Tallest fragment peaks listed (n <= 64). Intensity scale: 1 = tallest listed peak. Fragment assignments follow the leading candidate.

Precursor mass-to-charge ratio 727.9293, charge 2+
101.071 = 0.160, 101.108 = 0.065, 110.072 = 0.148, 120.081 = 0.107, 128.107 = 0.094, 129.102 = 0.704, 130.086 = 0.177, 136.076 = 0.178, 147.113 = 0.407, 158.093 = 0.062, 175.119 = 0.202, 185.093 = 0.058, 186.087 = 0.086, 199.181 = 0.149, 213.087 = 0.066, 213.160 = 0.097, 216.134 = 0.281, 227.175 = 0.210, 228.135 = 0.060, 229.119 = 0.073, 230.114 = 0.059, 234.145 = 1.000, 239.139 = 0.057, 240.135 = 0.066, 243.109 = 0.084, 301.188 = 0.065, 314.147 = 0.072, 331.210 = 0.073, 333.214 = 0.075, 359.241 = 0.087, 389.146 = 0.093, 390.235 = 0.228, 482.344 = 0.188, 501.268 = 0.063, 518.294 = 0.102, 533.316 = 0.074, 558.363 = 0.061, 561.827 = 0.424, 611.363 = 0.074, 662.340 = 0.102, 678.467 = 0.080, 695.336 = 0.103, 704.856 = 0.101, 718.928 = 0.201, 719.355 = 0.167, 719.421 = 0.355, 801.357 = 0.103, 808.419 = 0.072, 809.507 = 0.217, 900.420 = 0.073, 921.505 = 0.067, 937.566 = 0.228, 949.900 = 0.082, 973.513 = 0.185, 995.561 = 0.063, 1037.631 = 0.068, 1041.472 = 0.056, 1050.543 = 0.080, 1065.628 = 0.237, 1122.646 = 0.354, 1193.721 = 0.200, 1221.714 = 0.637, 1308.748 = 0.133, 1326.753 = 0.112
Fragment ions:
147.113	y1 +K
234.145	y2 +S
333.214	y3 +V
390.235	y4 +G
518.294	y5 +Q
973.513	y9
227.175	b2 +LL
482.344	b4 +VR
678.467	b6 +PV
809.507	b7 +M
937.566	b8 +Q
1065.628	b9 +Q
533.316	b9(2+)
1122.646	b10 +G
561.827	b10(2+)
1221.714	b11 +V
611.363	b11(2+)
1308.748	b12 +S
129.102	y1-H2O
130.086	y1-NH3
216.134	y2-H2O
501.268	y5-NH3
199.181	a2
1037.631	a9
1193.721	a11
718.928	prec-H2O(2+)
719.421	prec-NH3(2+)
158.093	internal QG-CO
186.087	internal QG
213.160	internal LV
314.147	internal QQG
101.071	imm(Q)
101.108	imm(K)
Candidate peptides:
1. LLVRPVMQQGVSK	99%
Molecular formula: C64H115N19O17S
Theoretical neutral mass: 1453.8439 Da
Error: +0.1 ppm
Cleavages seen: 9 of 12
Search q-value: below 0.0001
Source protein: Glucosidase II subunit alpha (GCS2alpha, Q7KMM4)
Species: Drosophila melanogaster

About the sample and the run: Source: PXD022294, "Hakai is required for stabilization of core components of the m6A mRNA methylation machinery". The sample is from Drosophila melanogaster. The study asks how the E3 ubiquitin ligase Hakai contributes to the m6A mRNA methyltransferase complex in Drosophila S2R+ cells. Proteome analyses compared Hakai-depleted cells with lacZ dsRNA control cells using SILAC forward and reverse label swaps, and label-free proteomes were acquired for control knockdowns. The sample: strain: S2R+; material: cells; genotype: control knockdown (lacZ dsRNA). Digest: trypsin. Fragmentation by HCD; spectra measured on Q Exactive Plus.